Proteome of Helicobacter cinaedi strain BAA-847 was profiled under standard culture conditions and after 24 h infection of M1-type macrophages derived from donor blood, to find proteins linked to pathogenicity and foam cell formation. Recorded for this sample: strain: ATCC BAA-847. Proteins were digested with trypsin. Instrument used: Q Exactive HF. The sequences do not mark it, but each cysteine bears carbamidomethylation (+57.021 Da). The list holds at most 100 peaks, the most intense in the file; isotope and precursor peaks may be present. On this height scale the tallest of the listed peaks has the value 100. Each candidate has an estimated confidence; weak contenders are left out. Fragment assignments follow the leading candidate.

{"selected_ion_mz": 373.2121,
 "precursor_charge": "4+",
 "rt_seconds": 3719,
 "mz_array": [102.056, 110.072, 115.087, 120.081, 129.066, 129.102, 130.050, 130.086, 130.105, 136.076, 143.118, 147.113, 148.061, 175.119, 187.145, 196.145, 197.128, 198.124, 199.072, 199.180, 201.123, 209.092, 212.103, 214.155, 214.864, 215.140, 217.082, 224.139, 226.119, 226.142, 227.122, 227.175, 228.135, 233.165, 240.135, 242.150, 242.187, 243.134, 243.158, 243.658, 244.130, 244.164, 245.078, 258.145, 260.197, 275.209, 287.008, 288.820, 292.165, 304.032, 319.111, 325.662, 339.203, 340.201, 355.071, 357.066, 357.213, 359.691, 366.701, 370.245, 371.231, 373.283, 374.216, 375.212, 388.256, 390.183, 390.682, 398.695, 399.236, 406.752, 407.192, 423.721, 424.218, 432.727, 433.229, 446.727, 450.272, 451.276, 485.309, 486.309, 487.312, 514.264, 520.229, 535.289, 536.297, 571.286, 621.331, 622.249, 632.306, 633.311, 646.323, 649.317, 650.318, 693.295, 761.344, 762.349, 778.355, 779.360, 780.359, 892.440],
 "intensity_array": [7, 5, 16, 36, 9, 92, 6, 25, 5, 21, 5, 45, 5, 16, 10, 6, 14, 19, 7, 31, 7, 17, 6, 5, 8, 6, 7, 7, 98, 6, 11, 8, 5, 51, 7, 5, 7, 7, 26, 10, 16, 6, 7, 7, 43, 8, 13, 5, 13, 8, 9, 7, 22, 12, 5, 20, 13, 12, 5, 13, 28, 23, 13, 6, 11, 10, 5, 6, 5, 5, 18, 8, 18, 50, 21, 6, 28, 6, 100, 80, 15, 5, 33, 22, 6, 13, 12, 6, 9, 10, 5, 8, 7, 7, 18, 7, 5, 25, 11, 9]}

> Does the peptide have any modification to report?
Affirmative: deamidation on N5.

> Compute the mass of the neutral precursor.
Taking the proton mass 1.00728 off the m/z and then multiplying by 4 gives 1488.819 Da.

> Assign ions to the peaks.
102.056 immonium E; 129.102 y1-H2O; 130.086 y1-NH3; 130.105 y1-H2O 13C; 136.076 immonium Y; 147.113 y1; 226.119 b2-H2O; 227.122 b2-H2O 13C; 242.187 y2-H2O; 243.158 y4++; 243.658 y4++ 13C; 244.130 b2; 260.197 y2; 325.662 b5++; 339.203 internal IPQ; 370.245 y3-H2O; 371.231 y3-NH3; 388.256 y3; 390.183 b6++; 390.682 b6++ 13C; 407.192 b3; 446.727 b7++; 485.309 y4; 535.289 b4; 536.297 b4 13C; 632.306 b5-H2O; 761.344 b6-H2O; 762.349 b6-H2O 13C; 779.360 b6; 780.359 b6 13C; 892.440 b7

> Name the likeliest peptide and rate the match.
DKYKN(deam)EIIPQLK, 98%

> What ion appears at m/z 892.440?
m/z 892.440 is b7: the first 7 residues (DKYKNEI), charge 1+.

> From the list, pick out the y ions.
y1, y2, y3 and y4.